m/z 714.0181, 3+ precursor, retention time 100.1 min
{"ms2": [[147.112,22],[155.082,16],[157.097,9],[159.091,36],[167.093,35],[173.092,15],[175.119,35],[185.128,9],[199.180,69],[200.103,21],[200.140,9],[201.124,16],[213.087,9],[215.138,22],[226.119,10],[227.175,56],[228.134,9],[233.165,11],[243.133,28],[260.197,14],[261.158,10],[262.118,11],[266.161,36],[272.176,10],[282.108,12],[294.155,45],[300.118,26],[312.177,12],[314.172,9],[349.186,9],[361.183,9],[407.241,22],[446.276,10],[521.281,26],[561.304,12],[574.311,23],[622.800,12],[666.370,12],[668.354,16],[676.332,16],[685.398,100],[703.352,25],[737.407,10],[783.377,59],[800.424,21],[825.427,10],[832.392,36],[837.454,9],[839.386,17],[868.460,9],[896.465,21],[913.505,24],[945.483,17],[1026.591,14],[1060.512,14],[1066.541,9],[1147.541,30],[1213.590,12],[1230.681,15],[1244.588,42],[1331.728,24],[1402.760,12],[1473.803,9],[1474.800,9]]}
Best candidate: [Carbamidomethyl]-HVINFDLPSDIEEYVHR
Estimated confidence: 45%
Could also be: H[Carbamidomethyl]VINFDLPSDIEEYVHR [25%]; another sequence or form [30%]
The doubt is over which residue is modified.
Neutral mass: 2139.032 Da
Explained peaks, taking the likeliest candidate: 167.093: a1, 175.119: y1, 266.161: a2, 282.108: internal-PSD-18, 294.155: b2, 300.118: internal-PSD, 312.177: y2, 407.241: b3, 521.281: b4, 574.311: y4, 622.800: y10^2, 668.354: b5, 703.352: y5, 783.377: b6, 832.392: y6, 896.465: b7, 945.483: y7, 1060.512: y8, 1147.541: y9, 1244.588: y10

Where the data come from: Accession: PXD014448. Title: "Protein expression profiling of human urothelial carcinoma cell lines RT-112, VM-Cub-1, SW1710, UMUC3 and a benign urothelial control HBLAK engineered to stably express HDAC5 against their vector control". Origin (species): Homo sapiens. Cells lysed in urea/thiourea/CHAPS buffer, proteins stacked in acrylamide gel, in-gel trypsin digestion; label-free LC-MS on Ultimate 3000 RSLC with 2 h gradient and Q Exactive Plus, data-dependent top10; MaxQuant LFQ. Sample details: strain: RT-112; material: cultured cells; genotype: HDAC5 overexpression (lentiviral); health: urothelial carcinoma; medium: DMEM GlutaMAX with 10% fetal calf serum. Digested with trypsin. The peptide ions were fragmented by HCD.